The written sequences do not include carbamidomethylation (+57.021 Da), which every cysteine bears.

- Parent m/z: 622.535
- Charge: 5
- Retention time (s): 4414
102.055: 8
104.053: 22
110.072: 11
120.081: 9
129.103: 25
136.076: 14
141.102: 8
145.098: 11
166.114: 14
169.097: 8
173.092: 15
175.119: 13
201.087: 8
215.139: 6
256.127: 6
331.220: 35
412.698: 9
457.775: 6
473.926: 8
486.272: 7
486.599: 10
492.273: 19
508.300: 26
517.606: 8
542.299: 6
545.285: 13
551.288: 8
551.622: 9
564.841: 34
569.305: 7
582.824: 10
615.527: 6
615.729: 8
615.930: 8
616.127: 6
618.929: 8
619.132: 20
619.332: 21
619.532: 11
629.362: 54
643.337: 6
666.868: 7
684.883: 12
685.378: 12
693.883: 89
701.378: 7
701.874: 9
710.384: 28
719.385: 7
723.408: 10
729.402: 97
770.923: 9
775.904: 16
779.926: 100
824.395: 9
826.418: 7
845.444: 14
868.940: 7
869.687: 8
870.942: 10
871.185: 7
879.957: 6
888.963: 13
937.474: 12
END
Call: KAETEQHIKVPASMTAEELTLEILDRR
Confidence: confident
Chemical formula: C133H226N38O45S
Calculated monoisotopic mass: 3107.6285 Da
Backbone bonds with an ion: 14 of 26
Source protein: Arf-GAP with Rho-GAP domain, ANK repeat and PH domain-containing protein 1 (ARAP1, Q96P48)
Residues: 1184-1210
Organism: Homo sapiens
Neutral mass: 3107.639 Da
Order taken from the database: K1-H7, K9-V10, P11-A12, L21-D25
Peak assignments: {"175.12": "y1", "331.22": "y2", "166.11": "y2²⁺", "457.78": "y7²⁺", "508.30": "y8²⁺", "564.84": "y9²⁺", "629.36": "y10²⁺", "693.88": "y11²⁺", "729.40": "y12²⁺", "486.60": "y12³⁺", "779.93": "y13²⁺", "845.44": "y14²⁺", "888.96": "y15²⁺", "824.40": "b7", "412.70": "b7²⁺", "937.47": "b8", "582.82": "b10²⁺", "666.87": "b12²⁺", "710.38": "b13²⁺", "473.93": "b13³⁺", "775.90": "b14²⁺", "517.61": "b14³⁺", "551.29": "b15³⁺", "684.88": "y11-H2O²⁺", "770.92": "y13-H2O²⁺", "879.96": "y15-H2O²⁺", "701.38": "b13-H2O²⁺", "701.87": "b13-NH3²⁺", "618.93": "precursor-H2O⁵⁺", "619.13": "precursor-NH3⁵⁺", "141.10": "int(PA-CO)", "145.10": "int(TA-CO)", "169.10": "int(PA)", "173.09": "int(TA)", "201.09": "int(AE)", "215.14": "int(LT)", "256.13": "int(PAS)", "102.06": "imm. E", "104.05": "imm. M", "110.07": "imm. H", "551.62": "b15³⁺ M+1", "619.33": "precursor-NH3⁵⁺ M+1", "619.53": "precursor-NH3⁵⁺ M+2", "685.38": "y11-H2O²⁺ M+1"}

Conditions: The origin of the sample is Homo sapiens. Experimental condition: extract: whole proteome; method: triplex SILAC (light/medium/heavy), basic reversed-phase fractionation, Q Exactive; silac mix: light DMSO, medium lenalidomide 1 uM, heavy lenalidomide 10 uM; fraction: 11. Protein digestion was performed with trypsin. Fragmentation: HCD.